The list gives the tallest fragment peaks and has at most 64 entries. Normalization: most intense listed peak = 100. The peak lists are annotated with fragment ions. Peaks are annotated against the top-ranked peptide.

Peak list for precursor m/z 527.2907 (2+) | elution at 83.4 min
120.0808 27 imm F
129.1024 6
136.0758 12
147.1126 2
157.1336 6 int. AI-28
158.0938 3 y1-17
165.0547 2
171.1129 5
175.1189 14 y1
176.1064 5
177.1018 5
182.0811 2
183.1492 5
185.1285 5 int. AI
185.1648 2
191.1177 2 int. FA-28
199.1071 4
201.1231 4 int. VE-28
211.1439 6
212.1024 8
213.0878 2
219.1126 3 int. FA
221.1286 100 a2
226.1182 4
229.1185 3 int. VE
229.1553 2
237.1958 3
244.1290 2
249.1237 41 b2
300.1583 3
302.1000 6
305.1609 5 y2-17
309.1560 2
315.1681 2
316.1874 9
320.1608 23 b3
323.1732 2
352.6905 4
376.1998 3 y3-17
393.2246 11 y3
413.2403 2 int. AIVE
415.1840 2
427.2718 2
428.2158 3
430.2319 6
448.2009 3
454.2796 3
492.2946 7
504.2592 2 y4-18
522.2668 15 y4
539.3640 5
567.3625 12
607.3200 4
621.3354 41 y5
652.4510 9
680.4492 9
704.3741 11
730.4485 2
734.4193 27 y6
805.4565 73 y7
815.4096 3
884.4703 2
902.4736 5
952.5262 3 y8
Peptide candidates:
1. TFAIVEAFR (0.99)
PTMs: none
Formula: C50H76N12O13
Intensity explained: 68%
Bonds covered: 7 of 8
Precursor neutral mass: 1052.567 Da
Residues the ladder does not order: A7-F8

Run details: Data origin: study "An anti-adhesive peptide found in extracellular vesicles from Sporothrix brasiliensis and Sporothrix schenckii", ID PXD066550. The material is from Sporothrix sp. Proteolytic enzyme: trypsin. The peptide ions were fragmented by HCD; the mass spectrometer was Orbitrap Exploris 480.